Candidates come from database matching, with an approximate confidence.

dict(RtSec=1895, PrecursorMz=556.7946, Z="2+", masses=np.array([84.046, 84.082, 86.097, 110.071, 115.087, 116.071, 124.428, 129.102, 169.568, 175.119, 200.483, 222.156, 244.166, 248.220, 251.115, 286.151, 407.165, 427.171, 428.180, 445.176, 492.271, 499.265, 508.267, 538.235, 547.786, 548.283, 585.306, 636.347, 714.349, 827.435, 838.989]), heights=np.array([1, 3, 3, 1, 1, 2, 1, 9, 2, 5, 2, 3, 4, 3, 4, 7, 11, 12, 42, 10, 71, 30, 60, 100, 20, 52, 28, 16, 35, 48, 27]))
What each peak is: y1 +P (116.071), y5 (585.306), y6 +E (714.349), y7 +I (827.435), y8++ +R (492.271), b2 +ER (286.151), b8++ (499.265), p-H2O++ (547.786), p-NH3++ (548.283), Imm-L/I (86.097)
Best match: ERIEAQNRP, probability 99%
Modifications: none
Precursor error: +1.1 ppm
Share of listed intensity explained: 48%
Cleavages seen: 5 of 8
Measured neutral mass: 1111.575 Da
Cleavage: one end was not made by the enzyme

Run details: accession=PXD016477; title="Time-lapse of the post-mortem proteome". Species: Mus musculus. Experimental condition: strain: CBB6F1; material: mandible (dentary); genotype: wild type; treatment: post-mortem at 21 °C; time: 24 h post-mortem. The digestion used trypsin. Instrument for these spectra: Q Exactive.